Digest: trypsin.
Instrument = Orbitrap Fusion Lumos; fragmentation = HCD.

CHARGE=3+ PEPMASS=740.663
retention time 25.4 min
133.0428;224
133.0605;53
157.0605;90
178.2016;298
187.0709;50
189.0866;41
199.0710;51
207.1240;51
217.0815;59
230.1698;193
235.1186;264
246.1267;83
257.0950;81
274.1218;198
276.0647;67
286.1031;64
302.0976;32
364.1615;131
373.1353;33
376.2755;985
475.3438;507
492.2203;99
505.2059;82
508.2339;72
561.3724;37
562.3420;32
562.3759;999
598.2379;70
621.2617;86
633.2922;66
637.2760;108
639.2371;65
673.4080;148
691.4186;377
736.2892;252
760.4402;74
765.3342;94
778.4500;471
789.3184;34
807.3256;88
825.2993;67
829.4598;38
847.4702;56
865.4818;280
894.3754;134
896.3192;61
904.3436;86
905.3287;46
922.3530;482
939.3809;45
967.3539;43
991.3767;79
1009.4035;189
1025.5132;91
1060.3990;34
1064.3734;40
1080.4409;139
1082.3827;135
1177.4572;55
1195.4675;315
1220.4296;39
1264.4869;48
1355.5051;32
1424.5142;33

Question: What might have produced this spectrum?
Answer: LC[Carbamidomethyl]PHEQEDADC[Carbamidomethyl]SSESVK[TMT6plex] (almost certain)

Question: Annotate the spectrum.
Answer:
  376.2755 y1 +K[TMT6plex]
  475.3438 y2 +V
  562.3759 y3 +S
  691.4186 y4 +E
  778.4500 y5 +S
  865.4818 y6 +S
  1025.5132 y7 +C[Carbamidomethyl]
  274.1218 b2 +LC[Carbamidomethyl]
  508.2339 b4 +PH
  637.2760 b5 +E
  765.3342 b6 +Q
  894.3754 b7 +E
  1009.4035 b8 +D
  505.2059 b8²⁺
  1080.4409 b9 +A
  1195.4675 b10 +D
  598.2379 b10²⁺
  1355.5051 b11 +C[Carbamidomethyl]
  673.4080 y4-H2O
  760.4402 y5-H2O
  847.4702 y6-H2O
  1177.4572 b10-H2O
  1424.5142 b12-H2O
  246.1267 a2
  187.0709 internal DA
  189.0866 internal SE-CO
  199.0710 internal SE-H2O
  207.1240 internal PH-CO
  217.0815 internal SE
  235.1186 internal PH
  276.0647 internal DC[Carbamidomethyl]
  302.0976 internal DAD
  364.1615 internal PHE
  373.1353 internal QED
  492.2203 internal PHEQ
  621.2617 internal PHEQE
  736.2892 internal PHEQED
  133.0428 imm. C(cam)
  230.1698 intact tag